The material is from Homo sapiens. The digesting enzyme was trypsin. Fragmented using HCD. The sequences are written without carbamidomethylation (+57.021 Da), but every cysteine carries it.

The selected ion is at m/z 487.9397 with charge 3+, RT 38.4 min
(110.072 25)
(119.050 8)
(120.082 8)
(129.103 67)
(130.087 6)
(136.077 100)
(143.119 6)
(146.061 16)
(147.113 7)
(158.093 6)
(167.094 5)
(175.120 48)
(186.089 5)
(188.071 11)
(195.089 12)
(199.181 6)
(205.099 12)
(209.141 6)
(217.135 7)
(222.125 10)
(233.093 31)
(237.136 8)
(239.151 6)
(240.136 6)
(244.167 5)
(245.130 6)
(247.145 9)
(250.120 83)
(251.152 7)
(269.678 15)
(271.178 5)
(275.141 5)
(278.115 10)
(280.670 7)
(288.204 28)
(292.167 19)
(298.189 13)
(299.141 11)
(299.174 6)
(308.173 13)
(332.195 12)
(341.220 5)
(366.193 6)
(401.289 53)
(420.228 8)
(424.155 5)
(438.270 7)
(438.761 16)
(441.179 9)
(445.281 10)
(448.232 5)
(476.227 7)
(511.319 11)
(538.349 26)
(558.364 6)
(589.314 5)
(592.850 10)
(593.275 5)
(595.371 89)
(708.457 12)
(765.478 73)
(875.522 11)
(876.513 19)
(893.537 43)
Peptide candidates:
1. NYYKQGIGHLLR | 0.99
Modifications: none
Error: +5.8 ppm
Bond coverage: 10 of 11
From protein: Spartin (SPART, Q8N0X7)
Position in protein: 44-55
Observed mass: 1460.797 Da
Peak identities:
(110.072 25) imm. H
(119.050 8) ?
(120.082 8) ?
(129.103 67) ?
(130.087 6) ?
(136.077 100) imm. Y
(143.119 6) ?
(146.061 16) ?
(147.113 7) ?
(158.093 6) y1-NH3
(167.094 5) int(GH-CO)
(175.120 48) y1
(186.089 5) int(QG)
(188.071 11) ?
(195.089 12) int(GH)
(199.181 6) ?
(205.099 12) ?
(209.141 6) ?
(217.135 7) ?
(222.125 10) ?
(233.093 31) ?
(237.136 8) ?
(239.151 6) ?
(240.136 6) ?
(244.167 5) ?
(245.130 6) ?
(247.145 9) ?
(250.120 83) a2
(251.152 7) int(HL)
(269.678 15) y4++
(271.178 5) y2-NH3
(275.141 5) ?
(278.115 10) b2
(280.670 7) ?
(288.204 28) y2
(292.167 19) int(YK)
(298.189 13) y5++
(299.141 11) ?
(299.174 6) int(QGI)
(308.173 13) int(IGH)
(332.195 12) ?
(341.220 5) ?
(366.193 6) ?
(401.289 53) y3
(420.228 8) int(YKQ)
(424.155 5) b3-NH3
(438.270 7) ?
(438.761 16) y8-NH3++
(441.179 9) b3
(445.281 10) ?
(448.232 5) ?
(476.227 7) ?
(511.319 11) y9++
(538.349 26) y4
(558.364 6) ?
(589.314 5) ?
(592.850 10) y10++
(593.275 5) ?
(595.371 89) y5
(708.457 12) y6
(765.478 73) y7
(875.522 11) ?
(876.513 19) y8-NH3
(893.537 43) y8